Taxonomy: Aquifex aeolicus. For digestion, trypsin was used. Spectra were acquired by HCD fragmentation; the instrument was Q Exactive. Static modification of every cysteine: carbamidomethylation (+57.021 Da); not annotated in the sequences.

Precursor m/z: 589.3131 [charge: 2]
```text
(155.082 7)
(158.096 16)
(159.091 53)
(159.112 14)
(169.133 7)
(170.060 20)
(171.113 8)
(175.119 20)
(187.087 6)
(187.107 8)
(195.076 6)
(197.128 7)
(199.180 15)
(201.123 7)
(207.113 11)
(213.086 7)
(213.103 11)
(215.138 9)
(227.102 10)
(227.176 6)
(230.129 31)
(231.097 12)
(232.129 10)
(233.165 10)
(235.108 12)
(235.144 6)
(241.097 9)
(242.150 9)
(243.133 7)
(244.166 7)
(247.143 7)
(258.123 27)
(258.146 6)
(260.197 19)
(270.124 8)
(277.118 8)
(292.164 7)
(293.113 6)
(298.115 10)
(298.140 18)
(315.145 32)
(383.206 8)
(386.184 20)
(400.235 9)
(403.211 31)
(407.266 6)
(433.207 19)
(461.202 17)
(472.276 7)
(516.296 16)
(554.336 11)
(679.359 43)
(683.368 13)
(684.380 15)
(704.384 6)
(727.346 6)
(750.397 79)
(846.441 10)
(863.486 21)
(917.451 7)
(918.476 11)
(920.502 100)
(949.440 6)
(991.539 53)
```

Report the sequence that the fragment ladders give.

Precursor record: m/z 589.3131 | charge 2+ | neutral mass 1176.612 Da.

Reading from the C-terminal end, the y series starts at water plus a proton (19.018):
y1 175.119: +156.101 = R
y3 403.211: +228.092 = possibly D + L/I, or E + V, or M + P, or N + N (order not shown)
y4 516.296: +113.085 = L/I
y5 679.359: +163.063 = Y
y6 750.397: +71.038 = A
y7 863.486: +113.089 = L/I
y8 920.502: +57.016 = G
y9 991.539: +71.037 = A
Beyond the last y ion, up to the whole peptide (MH+): 186.08 = W

b ladder (N-terminus first), start = proton (1.007):
b2 258.123: +257.116 = possibly A + W, or E + Q (order not shown)
b3 315.145: +57.022 = G

These steps get as far as WAGLAYL[gap 228.092]R, leaving the gaps open. Any L could be I.

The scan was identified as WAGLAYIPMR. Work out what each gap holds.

PM accounts for the 228.092 gap (calc. 228.093).
Calculated mass 1176.611 Da; observed 1176.612 Da.

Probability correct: 99%
Interpreted peaks:
159.091  immonium W
171.113  int(GL)
175.119  y1
207.113  int(AY-28)
230.129  a2
235.108  int(AY)
242.150  int(AGL)
258.123  b2
315.145  b3
386.184  y3-17
403.211  y3
516.296  y4
679.359  y5
750.397  y6
863.486  y7
920.502  y8
991.539  y9